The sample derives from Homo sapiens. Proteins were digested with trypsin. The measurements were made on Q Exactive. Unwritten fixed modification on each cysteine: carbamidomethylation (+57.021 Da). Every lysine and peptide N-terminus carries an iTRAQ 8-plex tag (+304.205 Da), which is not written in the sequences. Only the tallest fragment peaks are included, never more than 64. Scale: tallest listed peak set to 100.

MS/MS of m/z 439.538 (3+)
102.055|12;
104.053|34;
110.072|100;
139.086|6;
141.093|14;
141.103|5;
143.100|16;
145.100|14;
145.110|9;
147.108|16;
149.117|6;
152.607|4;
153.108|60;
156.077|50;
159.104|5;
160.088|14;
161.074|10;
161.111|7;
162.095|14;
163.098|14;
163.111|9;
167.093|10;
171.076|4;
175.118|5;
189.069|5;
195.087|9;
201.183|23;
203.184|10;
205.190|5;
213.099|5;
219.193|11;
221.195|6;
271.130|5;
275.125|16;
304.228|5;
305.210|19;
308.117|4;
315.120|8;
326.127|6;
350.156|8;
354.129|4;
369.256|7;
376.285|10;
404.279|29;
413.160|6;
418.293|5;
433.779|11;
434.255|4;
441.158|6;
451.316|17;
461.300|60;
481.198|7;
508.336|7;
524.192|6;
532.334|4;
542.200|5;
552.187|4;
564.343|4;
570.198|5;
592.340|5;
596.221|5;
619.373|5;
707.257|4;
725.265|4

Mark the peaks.
y1 156.077
y3 350.156
y4 481.198
y5 596.221
y6 725.265
b1 404.279
b2 461.300
b3 592.340
y2-H2O 275.125
y6-H2O 707.257
y6-H2O++ 354.129
a1 376.285
a3 564.343
int. GM-CO 161.074
int. GH-CO 167.093
int. GM 189.069
int. GH 195.087
int. MGH 326.127
Imm-E 102.055
Imm-M 104.053
Imm-H 110.072
whole tag 305.210

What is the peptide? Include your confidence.
VGMEDMGHH
Confidence: 99%

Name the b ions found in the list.
b1, b2 and b3.

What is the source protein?
Tubulointerstitial nephritis antigen-like (TINAGL1, Q9GZM7), residues 459 to 467.

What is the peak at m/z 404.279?
It is b1 at m/z 404.279: the first residue (V), charge 1+.

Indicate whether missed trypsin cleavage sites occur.
No.